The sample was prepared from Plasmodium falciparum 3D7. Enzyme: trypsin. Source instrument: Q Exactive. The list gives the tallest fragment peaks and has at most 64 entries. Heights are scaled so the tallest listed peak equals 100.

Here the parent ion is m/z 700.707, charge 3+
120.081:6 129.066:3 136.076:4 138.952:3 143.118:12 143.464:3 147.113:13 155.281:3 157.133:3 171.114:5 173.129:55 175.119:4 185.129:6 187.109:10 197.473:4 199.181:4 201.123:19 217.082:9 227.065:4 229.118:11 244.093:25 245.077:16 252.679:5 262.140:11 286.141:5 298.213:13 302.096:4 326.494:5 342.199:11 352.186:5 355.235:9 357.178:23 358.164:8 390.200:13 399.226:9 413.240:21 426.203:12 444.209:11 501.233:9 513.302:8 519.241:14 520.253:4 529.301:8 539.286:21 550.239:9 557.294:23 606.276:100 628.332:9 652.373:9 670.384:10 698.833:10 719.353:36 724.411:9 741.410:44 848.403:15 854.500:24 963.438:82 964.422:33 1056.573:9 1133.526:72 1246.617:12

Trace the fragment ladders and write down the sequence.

The precursor sits at m/z 700.707 with charge 3+, so the neutral mass is 2099.099 Da.

From the C-terminus, the y series, with water plus one proton (19.018) as its origin:
y1 147.113: +128.095 = K
y2 262.140: +115.027 = D
y3 390.200: +128.060 = Q
y4 519.241: +129.041 = E
y5 606.276: +87.035 = S
y6 719.353: +113.077 = L/I
y7 848.403: +129.050 = E
y8 963.438: +115.035 = D
y10 1133.526: +170.088 = a gap consistent with A + V, or G + L/I
y11 1246.617: +113.091 = L/I
From the last y ion up to MH+: 853.49 = a gap, left open

b ions, from the N-terminus, starting at a proton (1.007):
b2 201.123: +200.116 = a gap consistent with L/I + S, or T + V
b4 444.209: +243.086 = a gap consistent with D + Q, or E + N, or G + W
b5 557.294: +113.085 = L/I
b6 670.384: +113.090 = L/I
b7 741.410: +71.026 = A
b8 854.500: +113.090 = L/I

Combined: <gap 200.116><gap 243.086>LLALL<gap 170.088>DELSEQDK. These steps give only the mass of each gap. Each L may be isoleucine.

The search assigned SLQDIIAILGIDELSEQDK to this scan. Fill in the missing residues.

200.116: SL, 200.116 by calculation
243.086: QD, 243.086 by calculation
170.088: GI, 170.106 by calculation
Its calculated mass is 2099.100 Da, and the precursor gives 2099.099.

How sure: confident
Fragment ions:
143.118: int LG-CO
147.113: y1
157.133: int IA-CO
171.114: int LG
173.129: a2
185.129: int IA
201.123: b2
217.082: int SE
227.065: int DE-H2O
229.118: int DI
244.093: int QD
245.077: int DE
262.140: y2
286.141: int GID
298.213: int IIA
355.235: int AILG
357.178: int LQD
358.164: int IDE
390.200: y3
399.226: int LGID
413.240: int DIIA
426.203: b4-H2O
444.209: b4
501.233: y4-H2O
519.241: y4
529.301: a5
539.286: b5-H2O
557.294: b5
606.276: y5
652.373: b6-H2O
670.384: b6
719.353: y6
741.410: b7
848.403: y7
854.500: b8
963.438: y8
1133.526: y10
1246.617: y11